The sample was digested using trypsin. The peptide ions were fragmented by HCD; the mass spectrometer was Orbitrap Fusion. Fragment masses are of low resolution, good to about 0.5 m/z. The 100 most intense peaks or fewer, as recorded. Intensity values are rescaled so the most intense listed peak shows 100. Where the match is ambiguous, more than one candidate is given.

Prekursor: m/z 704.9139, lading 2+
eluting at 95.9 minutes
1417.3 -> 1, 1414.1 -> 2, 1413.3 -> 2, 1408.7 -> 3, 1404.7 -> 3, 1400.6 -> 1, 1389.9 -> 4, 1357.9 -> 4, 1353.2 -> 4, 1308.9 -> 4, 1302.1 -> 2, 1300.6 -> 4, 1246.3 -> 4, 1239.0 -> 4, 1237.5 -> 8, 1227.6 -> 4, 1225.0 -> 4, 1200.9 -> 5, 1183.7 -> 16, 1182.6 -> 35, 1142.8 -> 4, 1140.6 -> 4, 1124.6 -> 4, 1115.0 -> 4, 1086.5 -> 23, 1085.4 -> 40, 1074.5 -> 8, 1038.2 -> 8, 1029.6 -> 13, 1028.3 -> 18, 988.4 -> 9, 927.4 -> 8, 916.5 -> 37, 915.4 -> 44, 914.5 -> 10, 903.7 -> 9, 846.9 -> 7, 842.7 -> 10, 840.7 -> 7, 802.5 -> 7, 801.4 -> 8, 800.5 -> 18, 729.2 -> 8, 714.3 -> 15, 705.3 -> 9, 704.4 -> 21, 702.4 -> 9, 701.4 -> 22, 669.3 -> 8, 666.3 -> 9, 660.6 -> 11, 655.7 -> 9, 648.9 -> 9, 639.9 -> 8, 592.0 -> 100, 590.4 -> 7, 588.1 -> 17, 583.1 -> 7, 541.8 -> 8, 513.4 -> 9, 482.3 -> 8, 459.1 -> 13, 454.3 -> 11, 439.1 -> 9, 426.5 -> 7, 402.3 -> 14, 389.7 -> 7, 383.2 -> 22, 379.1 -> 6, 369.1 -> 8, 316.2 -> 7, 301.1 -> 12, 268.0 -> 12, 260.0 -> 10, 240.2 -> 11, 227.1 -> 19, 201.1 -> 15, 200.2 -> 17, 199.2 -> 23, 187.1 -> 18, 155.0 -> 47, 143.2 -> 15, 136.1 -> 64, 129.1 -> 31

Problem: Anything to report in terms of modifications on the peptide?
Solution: The answer is no.

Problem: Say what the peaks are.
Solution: y1-H2O+ 129.1 | a2+ 199.2 | b2+ 227.1 | y3+ 301.1 | y4+ 402.3 | y5+ 588.1 | y11++ 592.0 | y6+ 701.4 | y6+ iso1 702.4 | y7+ 800.5 | y7+ iso1 801.4 | y8+ 915.4 | y9+ 1028.3 | y10+ 1085.4 | y10+ iso1 1086.5 | y11+ 1182.6 | y11+ iso1 1183.7

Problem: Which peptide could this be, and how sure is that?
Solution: {"LLPGIDVLWTGPK": 0.99}